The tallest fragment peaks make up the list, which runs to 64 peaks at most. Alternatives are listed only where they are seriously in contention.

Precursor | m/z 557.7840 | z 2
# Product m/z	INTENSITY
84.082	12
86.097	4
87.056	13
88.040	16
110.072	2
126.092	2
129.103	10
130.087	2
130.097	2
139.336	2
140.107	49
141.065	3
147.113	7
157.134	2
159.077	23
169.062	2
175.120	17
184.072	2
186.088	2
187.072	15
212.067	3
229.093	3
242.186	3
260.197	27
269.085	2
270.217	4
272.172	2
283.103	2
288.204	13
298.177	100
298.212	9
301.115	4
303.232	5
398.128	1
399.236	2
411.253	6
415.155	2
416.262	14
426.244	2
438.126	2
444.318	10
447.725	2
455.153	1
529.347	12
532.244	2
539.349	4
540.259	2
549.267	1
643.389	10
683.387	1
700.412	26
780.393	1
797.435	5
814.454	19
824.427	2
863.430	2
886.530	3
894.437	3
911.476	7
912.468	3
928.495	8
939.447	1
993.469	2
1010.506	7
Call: DANNGNLQLR
Reliability: confident, 99%
Modified residues: none
Theoretical neutral mass: 1113.5527 Da
Precursor mass error: +0.7 ppm
Bond coverage: 8 of 9
From protein: Lupus La protein (SSB, P05455)
Location: 288-297
Neutral mass: 1113.553 Da
Annotated peaks: 700.412 is y6; 159.077 is a2; 814.454 is y7; 175.120 is y1; 88.040 is a1; 187.072 is b2; 416.262 is y3; 87.056 is N immonium; 288.204 is y2; 529.347 is y4; 643.389 is y5; 928.495 is y8; 911.476 is y8-NH3; 797.435 is y7-NH3; 86.097 is L/I immonium; 301.115 is b3; 169.062 is b2-H2O; 283.103 is b3-H2O; 415.155 is b4; 399.236 is y3-NH3; 398.128 is b4-NH3; 683.387 is y6-NH3; 549.267 is parent-NH3^2; 455.153 is b5-NH3

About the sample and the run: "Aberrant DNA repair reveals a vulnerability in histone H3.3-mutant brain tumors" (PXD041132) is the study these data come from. This sample is of Homo sapiens origin. Recorded for this sample: strain: U2OS; material: cells (histone gel bands from total extract). The proteins underwent trypsin digestion. Peptides were fragmented with HCD and the spectra were recorded on Q Exactive HF.